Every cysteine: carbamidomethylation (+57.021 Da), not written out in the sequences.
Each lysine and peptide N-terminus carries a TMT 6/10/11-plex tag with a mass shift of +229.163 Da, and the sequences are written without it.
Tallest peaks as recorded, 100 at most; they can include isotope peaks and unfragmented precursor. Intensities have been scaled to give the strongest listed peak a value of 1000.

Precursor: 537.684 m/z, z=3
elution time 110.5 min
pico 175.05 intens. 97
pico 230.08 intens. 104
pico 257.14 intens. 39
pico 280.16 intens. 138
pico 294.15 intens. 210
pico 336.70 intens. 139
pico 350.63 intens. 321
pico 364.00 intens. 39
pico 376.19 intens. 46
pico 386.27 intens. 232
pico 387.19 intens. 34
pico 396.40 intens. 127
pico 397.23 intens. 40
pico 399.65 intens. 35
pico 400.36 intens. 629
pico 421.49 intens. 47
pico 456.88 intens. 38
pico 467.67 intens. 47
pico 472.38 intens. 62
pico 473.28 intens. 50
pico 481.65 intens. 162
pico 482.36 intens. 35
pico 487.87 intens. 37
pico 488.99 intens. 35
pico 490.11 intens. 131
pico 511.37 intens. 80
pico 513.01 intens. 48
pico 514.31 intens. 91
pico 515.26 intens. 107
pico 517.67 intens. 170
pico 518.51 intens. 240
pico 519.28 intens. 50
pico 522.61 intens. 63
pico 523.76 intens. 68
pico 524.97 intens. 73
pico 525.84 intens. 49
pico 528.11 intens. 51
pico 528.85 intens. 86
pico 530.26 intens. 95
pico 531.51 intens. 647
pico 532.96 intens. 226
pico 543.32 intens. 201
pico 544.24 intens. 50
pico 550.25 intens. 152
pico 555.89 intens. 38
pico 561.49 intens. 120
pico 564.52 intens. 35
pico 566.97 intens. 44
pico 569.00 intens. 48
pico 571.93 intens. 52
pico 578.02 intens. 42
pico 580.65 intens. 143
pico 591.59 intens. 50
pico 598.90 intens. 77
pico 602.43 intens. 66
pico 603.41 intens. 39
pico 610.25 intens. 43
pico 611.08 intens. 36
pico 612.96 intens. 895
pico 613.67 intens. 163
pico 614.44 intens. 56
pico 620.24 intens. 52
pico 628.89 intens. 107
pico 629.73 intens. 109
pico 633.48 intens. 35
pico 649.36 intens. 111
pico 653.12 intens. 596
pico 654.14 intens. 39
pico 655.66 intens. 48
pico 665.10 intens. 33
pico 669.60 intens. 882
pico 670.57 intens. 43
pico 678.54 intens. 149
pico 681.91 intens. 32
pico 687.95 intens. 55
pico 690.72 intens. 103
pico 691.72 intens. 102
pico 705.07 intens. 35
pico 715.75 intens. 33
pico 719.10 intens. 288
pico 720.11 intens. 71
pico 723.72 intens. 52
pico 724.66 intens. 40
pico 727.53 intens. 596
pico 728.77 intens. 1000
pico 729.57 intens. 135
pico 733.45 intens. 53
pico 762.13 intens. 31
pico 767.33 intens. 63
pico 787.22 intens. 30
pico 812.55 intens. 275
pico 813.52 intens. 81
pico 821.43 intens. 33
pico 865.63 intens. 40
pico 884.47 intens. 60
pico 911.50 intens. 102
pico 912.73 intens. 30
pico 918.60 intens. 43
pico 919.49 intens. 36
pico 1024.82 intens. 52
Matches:
  KLVYVYLVR, confident
Formula: C73[13C]8H133N15[15N]2O16 | Theoretical neutral mass: 1610.0325 Da | Cleavages seen: 8 of 8 | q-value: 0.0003 | Neutral mass: 1610.030 Da | Residues whose order the peaks leave open: none
Fragment assignments:
612.96,b6++
669.60,b7++
531.51,b5++
400.36,b3++
350.63,b2++
719.10,b8++
812.55,y6
294.15,b1++
481.65,b4++
550.25,y4
649.36,y5
911.50,y7
175.05,y1
813.52,y6 iso1
513.01,y8++

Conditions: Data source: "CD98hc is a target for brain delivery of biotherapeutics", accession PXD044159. The material is from Homo sapiens. Enzyme used for proteolysis: trypsin. Instrument: Orbitrap Fusion, CID. Fragment masses are of low resolution, good to about 0.5 m/z.